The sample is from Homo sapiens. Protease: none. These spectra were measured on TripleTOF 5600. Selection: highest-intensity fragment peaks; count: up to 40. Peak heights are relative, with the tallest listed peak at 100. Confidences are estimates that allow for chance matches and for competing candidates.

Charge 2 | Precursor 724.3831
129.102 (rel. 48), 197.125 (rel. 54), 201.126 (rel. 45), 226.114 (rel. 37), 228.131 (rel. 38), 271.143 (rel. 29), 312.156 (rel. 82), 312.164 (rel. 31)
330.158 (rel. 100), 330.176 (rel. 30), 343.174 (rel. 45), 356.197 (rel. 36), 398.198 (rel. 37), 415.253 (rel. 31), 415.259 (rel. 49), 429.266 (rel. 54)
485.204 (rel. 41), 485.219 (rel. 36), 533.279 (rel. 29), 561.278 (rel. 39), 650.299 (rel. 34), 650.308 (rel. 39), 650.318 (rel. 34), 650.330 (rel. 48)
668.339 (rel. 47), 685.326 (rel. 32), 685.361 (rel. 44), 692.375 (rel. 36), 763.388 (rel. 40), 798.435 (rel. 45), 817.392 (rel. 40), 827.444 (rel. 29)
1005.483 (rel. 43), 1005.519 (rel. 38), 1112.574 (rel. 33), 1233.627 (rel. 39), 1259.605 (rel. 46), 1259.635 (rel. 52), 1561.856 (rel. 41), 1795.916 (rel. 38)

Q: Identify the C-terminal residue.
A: A = alanine.

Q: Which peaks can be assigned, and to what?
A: y6 650.318; y7 763.388; y9 1005.519; y11 1233.627; b3 330.158; b6 685.361; b7 798.435; b10 1112.574; b11 1259.635; b2-H2O 197.125; b3-H2O 312.156; b6-NH3 668.339; p-CH4SO++ 692.375; internal LNQ 356.197

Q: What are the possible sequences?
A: {"LTDLNQIKDAM[Oxidation]VA": "confident, 99%"}

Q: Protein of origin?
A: T-cell immunomodulatory protein (ITFG1, Q8TB96), residues 387 to 399.